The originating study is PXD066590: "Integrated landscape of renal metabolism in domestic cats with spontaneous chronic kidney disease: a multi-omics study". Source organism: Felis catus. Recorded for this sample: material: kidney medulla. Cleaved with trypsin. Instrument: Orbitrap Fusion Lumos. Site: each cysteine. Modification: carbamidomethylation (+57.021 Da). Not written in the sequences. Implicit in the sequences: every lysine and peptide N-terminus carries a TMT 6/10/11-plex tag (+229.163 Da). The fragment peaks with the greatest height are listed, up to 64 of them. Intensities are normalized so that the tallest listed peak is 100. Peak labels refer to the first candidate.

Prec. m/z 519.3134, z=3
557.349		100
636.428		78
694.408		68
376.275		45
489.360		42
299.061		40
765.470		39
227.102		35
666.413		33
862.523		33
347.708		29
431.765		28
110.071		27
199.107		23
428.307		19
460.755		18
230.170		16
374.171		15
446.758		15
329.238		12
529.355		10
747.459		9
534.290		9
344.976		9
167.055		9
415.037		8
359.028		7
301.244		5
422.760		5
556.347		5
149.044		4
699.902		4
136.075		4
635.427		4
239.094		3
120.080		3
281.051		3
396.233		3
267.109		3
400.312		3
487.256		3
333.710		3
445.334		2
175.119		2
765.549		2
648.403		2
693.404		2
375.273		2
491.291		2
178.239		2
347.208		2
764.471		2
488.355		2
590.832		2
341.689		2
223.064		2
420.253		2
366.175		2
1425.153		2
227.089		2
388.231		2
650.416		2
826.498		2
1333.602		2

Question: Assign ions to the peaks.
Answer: 376.28 -> y(1) +K, 489.36 -> y(2) +L, 636.43 -> y(3) +F, 765.47 -> y(4) +E, 862.52 -> y(5) +P, 431.77 -> y(5)²⁺, 329.24 -> b(1) +V, 428.31 -> b(2) +V, 557.35 -> b(3) +E, 694.41 -> b(4) +H, 347.71 -> b(4)²⁺, 396.23 -> b(5)²⁺ +P, 460.76 -> b(6)²⁺ +E, 534.29 -> b(7)²⁺ +F, 590.83 -> b(8)²⁺ +L, 747.46 -> y(4)-H2O, 422.76 -> y(5)-H2O²⁺, 491.29 -> y(6)-H2O²⁺, 301.24 -> a(1), 400.31 -> a(2), 529.36 -> a(3), 666.41 -> a(4), 199.11 -> internal PE-CO, 227.10 -> internal PE, 267.11 -> internal EH, 366.18 -> internal VEH, 374.17 -> internal PEF, 487.26 -> internal PEFL, 110.07 -> Imm-H, 120.08 -> Imm-F, 230.17 -> tag ion

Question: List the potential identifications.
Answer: VVEHPEFLK
Probability correct: 0.99

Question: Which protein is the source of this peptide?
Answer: Gelsolin (GSN, Q3SX14, Bos taurus), residues 2 to 10 (other genes whose proteins hold it: 1).

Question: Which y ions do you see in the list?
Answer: y1, y2, y3, y4 and y5.

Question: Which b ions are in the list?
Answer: b1, b2, b3, b4, b5, b6, b7 and b8.